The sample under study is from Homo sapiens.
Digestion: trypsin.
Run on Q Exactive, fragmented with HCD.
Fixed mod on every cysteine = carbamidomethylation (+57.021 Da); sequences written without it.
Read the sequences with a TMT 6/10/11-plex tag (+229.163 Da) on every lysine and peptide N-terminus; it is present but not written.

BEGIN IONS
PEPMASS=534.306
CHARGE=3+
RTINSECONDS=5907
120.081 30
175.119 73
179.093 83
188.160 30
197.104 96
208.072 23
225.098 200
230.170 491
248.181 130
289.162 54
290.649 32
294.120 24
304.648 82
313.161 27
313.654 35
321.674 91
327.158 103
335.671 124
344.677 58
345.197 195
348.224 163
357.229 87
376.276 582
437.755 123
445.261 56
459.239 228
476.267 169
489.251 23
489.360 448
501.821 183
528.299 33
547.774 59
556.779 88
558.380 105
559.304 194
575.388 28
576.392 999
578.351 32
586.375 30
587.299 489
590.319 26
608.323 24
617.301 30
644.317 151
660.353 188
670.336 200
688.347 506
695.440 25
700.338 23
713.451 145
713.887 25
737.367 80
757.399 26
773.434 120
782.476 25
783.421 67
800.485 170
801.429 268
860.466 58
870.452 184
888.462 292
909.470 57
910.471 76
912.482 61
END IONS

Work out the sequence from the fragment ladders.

Precursor m/z = 534.306, charge = 3+, neutral mass = 1599.896 Da.

The y series goes from the C-terminus, and its starting value is water plus a proton (19.018):
y1 376.276: +357.258 = K(+229.16)
y2 489.360: +113.084 = L/I
y3 576.392: +87.032 = S
y4 713.451: +137.059 = H
y5 800.485: +87.034 = S
Whole peptide (MH+) minus the last y ion: 800.42 = an open gap

Series: b; read from: N-terminus; start: a proton (1.007):
b1 345.197: +344.190 = D with the terminal +229.16
b2 459.239: +114.042 = N
b3 587.299: +128.060 = Q
b4 688.347: +101.048 = T
b5 801.429: +113.082 = L/I
b6 888.462: +87.033 = S

This spectrum was matched to DNQTLSHSLK, which has a computed mass of 1599.899 Da. Caveat: nothing in these steps tells L from I.

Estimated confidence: 99%
Identified fragments: internal SH-CO at 197.104, internal SH at 225.098, cleaved tag at 230.170, b1 at 345.197, y4-H2O^2 at 348.224, y4^2 at 357.229, y1 at 376.276, b2 at 459.239, y2 at 489.360, precursor-H2O^3 at 528.299, b8-H2O^2 at 547.774, b8^2 at 556.779, y3-H2O at 558.380, a3 at 559.304, y3 at 576.392, b3 at 587.299, a4 at 660.353, b4-H2O at 670.336, b4 at 688.347, y4-H2O at 695.440, y4 at 713.451, a5 at 773.434, y5-H2O at 782.476, b5-H2O at 783.421, y5 at 800.485, b5 at 801.429, a6 at 860.466, b6-H2O at 870.452, b6 at 888.462